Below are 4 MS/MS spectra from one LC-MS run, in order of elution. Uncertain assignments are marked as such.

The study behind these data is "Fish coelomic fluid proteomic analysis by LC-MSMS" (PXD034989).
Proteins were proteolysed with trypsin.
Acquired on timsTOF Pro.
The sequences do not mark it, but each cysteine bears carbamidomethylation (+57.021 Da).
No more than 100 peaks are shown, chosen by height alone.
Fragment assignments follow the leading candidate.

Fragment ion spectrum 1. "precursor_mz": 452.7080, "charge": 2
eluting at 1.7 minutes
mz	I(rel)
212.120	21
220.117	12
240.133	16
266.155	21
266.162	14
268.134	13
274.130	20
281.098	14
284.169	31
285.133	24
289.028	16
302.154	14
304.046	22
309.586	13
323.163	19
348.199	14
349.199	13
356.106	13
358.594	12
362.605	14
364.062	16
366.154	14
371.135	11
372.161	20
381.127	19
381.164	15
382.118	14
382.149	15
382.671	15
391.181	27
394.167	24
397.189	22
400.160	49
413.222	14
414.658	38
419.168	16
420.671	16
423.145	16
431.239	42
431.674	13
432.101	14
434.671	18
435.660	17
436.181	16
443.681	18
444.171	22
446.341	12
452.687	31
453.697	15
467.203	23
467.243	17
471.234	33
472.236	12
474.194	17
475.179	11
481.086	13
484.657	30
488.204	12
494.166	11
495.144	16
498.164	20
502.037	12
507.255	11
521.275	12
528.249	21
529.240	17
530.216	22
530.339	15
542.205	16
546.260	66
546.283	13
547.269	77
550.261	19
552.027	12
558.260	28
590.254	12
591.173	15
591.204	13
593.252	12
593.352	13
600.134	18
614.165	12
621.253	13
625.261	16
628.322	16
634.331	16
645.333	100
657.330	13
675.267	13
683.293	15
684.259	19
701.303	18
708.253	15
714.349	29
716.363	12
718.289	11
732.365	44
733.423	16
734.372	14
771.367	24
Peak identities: y(2) +HK at 284.169, y(3) +F at 431.239, y(4) +D at 546.260, y(5) +V at 645.333, y(6) +S at 732.365, b(6) at 621.253, y(2)-H2O at 266.162, y(4)-H2O at 528.249, y(4)-NH3 at 529.240, y(6)-H2O at 714.349, y(7)-H2O at 771.367, a(6) at 593.252
Rank 1: DGSVDFHK
Confidence in the match: moderate
Alternative assignments: none close
Neutral mass: 903.401 Da

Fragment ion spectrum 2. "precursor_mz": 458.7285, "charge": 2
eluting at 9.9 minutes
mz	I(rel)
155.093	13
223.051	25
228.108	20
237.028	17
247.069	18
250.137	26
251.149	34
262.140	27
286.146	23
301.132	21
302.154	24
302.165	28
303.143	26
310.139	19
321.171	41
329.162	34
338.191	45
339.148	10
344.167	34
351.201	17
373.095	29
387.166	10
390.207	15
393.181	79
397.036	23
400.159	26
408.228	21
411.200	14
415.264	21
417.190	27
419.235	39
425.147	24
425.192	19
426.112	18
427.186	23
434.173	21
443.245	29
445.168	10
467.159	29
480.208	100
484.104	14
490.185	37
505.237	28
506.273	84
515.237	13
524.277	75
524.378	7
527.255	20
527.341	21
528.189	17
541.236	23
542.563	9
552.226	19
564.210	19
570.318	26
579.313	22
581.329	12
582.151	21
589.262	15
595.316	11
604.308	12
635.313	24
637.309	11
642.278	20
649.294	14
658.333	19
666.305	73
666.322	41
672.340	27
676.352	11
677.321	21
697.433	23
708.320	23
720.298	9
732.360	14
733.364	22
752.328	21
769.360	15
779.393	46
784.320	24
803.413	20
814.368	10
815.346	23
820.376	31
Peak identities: y(2) +DK at 262.140, y(3) +M at 393.181, y(4) +S at 480.208, y(6) +SV at 666.305, y(7) +L at 779.393, y(7)^2+ at 390.207, b(2) +HL at 251.149, b(5) +SVS at 524.277, y(6)-NH3 at 649.294, b(4)-H2O at 419.235, b(5)-H2O at 506.273, b(6)-H2O at 637.309, b(7)-H2O at 752.328
Rank 1: HLSVSMDK
Confidence in the match: moderate
Alternative assignments: none close
Neutral mass: 915.442 Da

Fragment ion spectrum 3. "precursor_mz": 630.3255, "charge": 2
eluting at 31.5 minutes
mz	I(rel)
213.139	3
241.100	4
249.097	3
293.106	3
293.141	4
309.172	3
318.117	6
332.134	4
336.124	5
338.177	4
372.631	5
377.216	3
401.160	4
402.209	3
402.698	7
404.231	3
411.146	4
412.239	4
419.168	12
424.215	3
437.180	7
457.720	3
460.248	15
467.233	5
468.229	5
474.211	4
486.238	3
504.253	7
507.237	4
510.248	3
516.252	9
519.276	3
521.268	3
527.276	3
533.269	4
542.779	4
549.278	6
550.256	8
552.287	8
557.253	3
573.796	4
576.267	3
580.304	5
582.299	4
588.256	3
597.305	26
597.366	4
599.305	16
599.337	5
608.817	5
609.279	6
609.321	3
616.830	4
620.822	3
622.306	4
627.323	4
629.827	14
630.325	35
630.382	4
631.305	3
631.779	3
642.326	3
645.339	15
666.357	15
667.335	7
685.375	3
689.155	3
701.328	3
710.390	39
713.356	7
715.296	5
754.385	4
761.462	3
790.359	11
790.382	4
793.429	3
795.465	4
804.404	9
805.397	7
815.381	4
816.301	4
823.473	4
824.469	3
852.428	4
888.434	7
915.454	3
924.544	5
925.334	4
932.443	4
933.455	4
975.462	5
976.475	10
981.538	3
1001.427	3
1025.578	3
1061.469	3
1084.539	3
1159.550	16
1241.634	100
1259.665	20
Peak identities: no ion series assigned
Rank 1: unknown
Neutral mass: 1258.636 Da

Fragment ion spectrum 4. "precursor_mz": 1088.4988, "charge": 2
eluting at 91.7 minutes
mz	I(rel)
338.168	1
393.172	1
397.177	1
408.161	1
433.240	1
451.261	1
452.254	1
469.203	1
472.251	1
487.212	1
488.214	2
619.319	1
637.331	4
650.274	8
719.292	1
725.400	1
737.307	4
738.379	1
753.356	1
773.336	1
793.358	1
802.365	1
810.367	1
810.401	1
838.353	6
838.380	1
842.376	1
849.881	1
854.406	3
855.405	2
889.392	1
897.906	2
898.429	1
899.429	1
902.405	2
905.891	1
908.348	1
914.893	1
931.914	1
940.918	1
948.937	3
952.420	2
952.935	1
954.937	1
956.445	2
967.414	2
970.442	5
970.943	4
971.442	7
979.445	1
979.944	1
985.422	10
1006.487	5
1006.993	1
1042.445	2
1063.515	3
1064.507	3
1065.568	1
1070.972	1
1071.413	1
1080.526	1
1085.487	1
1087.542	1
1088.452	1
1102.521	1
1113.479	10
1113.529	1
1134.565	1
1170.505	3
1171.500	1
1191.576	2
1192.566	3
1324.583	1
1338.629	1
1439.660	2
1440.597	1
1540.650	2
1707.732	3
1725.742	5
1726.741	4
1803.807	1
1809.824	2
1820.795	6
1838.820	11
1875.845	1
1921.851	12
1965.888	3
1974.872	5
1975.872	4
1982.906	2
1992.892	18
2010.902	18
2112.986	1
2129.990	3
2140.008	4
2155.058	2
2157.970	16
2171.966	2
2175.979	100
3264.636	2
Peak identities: y(9) at 1006.487, y(10) +G at 1063.515, y(12) +AG at 1191.576, y(16)^2+ at 802.365, b(7) at 773.336, b(9) +DP at 985.422, b(11) +AG at 1113.479, b(12) +G at 1170.505, b(19) at 1838.820, y(11)-H2O at 1102.521, y(16)-H2O^2+ at 793.358, b(9)-H2O at 967.414, b(19)-H2O at 1820.795, b(12) 13C at 1171.500
Rank 1: EEGEKAEDPAGGGAGPERTYR
Confidence in the match: very low
Alternative assignments: FDSITQKADGEYECLASNK (very low)
More than one sequence is compatible with the scan.
Neutral mass: 2174.983 Da